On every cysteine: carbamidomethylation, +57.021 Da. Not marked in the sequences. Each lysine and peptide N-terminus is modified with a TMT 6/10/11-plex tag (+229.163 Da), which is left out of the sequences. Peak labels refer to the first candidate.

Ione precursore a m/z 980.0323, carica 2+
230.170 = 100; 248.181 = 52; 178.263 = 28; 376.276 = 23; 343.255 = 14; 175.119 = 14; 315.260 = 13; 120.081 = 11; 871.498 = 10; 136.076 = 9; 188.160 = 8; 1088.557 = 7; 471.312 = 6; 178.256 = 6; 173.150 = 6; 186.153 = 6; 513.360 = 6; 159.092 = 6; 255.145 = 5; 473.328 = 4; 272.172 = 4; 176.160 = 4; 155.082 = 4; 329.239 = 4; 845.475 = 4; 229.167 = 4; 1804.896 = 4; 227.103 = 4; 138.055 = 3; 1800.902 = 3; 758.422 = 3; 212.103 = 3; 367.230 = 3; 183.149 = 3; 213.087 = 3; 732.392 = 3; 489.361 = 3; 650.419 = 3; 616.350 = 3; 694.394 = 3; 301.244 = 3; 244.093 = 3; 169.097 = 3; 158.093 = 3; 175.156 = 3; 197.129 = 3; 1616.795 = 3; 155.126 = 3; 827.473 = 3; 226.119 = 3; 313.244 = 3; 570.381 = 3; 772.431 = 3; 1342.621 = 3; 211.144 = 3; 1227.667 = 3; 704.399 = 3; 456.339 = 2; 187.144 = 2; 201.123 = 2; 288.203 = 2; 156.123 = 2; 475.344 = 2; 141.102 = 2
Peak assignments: 175.119 (y1 +R); 272.172 (y2 +P); 772.431 (y8); 871.498 (y9 +V); 1227.667 (y12 +LQD); 1616.795 (y15 +QCT); 343.255 (b1 +I); 471.312 (b2 +Q); 732.392 (b4 +CT); 845.475 (b5 +L); 1088.557 (b7 +QD); 158.093 (y1-NH3); 255.145 (y2-NH3); 827.473 (b5-H2O); 315.260 (a1); 704.399 (a4); 230.170 (tag ion)
Top hit: IQCTLQDVGSALATPR (prob. 0.99)
Modifications: only the fixed ones; Theoretical neutral mass: 1958.0458 Da; Precursor mass error: +2.2 ppm; Intensity explained: 42%; Backbone bonds with an ion: 8 of 15; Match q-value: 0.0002; Protein match: Corrinoid adenosyltransferase MMAB (Mmab, A0A9J7FZ58); Protein positions: 111-126; Species: Cricetulus griseus; Measured neutral mass: 1958.050 Da

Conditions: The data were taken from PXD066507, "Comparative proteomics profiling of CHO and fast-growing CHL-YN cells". Species: Cricetulus griseus. Conditions of this sample: tmt channels: CHO-K1-IgG cells, CHL-YN-IgG cells, lung tissue (triplicates); fraction: 12. Protease for the digest: trypsin. Mass spectrometer Orbitrap Fusion Lumos, fragmentation HCD.